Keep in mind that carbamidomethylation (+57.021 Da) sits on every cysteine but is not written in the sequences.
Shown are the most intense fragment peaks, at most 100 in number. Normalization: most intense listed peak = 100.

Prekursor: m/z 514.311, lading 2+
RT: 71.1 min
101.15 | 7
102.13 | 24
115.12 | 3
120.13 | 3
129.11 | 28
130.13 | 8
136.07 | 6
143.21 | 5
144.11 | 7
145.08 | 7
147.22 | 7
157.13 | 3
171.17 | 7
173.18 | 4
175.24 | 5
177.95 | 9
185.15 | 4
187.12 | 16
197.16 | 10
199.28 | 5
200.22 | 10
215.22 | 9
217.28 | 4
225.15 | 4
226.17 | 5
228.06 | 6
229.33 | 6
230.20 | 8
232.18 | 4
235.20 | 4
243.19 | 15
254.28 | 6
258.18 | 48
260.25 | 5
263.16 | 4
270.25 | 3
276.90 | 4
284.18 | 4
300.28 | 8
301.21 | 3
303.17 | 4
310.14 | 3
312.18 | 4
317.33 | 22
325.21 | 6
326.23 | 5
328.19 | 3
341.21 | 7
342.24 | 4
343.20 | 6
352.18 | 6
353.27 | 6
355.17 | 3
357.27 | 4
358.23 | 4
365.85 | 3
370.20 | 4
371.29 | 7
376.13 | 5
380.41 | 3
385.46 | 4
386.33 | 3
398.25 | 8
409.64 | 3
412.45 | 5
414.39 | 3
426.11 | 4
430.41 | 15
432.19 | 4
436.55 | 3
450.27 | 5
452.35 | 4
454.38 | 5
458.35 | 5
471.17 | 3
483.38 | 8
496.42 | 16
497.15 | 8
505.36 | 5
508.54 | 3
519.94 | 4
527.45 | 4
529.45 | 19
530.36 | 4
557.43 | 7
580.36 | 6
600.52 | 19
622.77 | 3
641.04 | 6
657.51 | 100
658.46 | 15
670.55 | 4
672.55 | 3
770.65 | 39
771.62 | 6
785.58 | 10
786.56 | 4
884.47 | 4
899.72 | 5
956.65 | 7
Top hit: AGELGAVIGLK
Certainty: very strong
Molecular formula: C46H82N12O14 | Bond coverage: 10 of 10 | Neutral mass: 1026.607 Da | Residues the ladder does not order: none
Fragment assignments:
101.15,a2
129.11,b2
147.22,y1
230.20,a3
243.19,y2-NH3
258.18,b3
260.25,y2
300.28,y3-NH3
317.33,y3
371.29,b4
430.41,y4
529.45,y5
530.36,y5 isotope
580.36,b7-H2O
600.52,y6
657.51,y7
658.46,y7 isotope
770.65,y8
771.62,y8 isotope
899.72,y9
956.65,y10

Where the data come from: Digestion: trypsin. Ion dissociation was performed by HCD. Fragment tolerance: 0.5 m/z.